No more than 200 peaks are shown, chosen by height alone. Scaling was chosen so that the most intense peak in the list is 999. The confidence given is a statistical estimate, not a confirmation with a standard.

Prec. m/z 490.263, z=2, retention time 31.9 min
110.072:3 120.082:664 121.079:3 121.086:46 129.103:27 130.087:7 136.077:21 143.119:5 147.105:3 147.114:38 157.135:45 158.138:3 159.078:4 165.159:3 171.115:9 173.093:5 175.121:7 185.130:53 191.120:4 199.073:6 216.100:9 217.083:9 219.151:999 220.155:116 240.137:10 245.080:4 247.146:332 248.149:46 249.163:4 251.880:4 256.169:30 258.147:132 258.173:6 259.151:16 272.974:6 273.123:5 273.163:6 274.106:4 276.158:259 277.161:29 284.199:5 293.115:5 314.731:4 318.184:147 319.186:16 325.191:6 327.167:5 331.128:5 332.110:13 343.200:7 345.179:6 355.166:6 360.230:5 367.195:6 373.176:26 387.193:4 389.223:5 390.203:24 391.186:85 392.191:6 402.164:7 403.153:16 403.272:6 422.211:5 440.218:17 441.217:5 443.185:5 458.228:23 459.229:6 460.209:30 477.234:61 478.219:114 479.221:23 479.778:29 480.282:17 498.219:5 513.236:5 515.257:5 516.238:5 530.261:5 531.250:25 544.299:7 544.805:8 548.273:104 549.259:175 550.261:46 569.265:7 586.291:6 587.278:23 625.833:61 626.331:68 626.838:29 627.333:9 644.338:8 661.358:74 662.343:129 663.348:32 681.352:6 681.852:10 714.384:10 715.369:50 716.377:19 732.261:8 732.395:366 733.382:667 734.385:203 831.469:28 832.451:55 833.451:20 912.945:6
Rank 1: FVALASN[Deamidated]EK (high, 99%)
Modifications: deamidation on N7
Formula: C44H70N10O15
Calculated monoisotopic mass: 978.5022 Da
Cleavages seen: 8 of 8
Observed mass: 978.511 Da
Matched peaks:
147.114: y1
276.158: y2
391.186: y3
478.219: y4
549.259: y5
662.343: y6
733.382: y7
367.195: y7++
832.451: y8
247.146: b2
318.184: b3
129.103: y1-H2O
130.087: y1-NH3
258.147: y2-H2O
373.176: y3-H2O
460.209: y4-H2O
531.250: y5-H2O
715.369: y7-H2O
219.151: a2
143.119: internal-VA-CO
157.135: internal-AL-CO
159.078: internal-AS
171.115: internal-VA
185.130: internal-AL
217.083: internal-N[Deamidated]E-CO
245.080: internal-N[Deamidated]E
256.169: internal-ALA
274.106: internal-ASN[Deamidated]
284.199: internal-VAL
332.110: internal-SN[Deamidated]E
343.200: internal-ALAS
387.193: internal-LASN[Deamidated]
403.153: internal-ASN[Deamidated]E
120.082: imm. F
121.086: imm. F isotope
158.138: internal-AL-CO isotope
220.155: a2 isotope
248.149: b2 isotope
259.151: y2-H2O isotope
277.161: y2 isotope
319.186: b3 isotope
392.191: y3 isotope
479.221: y4 isotope
550.261: y5 isotope
663.348: y6 isotope
716.377: y7-H2O isotope
734.385: y7 isotope
833.451: y8 isotope

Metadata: Species: Homo sapiens. Digestion: trypsin. Ions fragmented via HCD.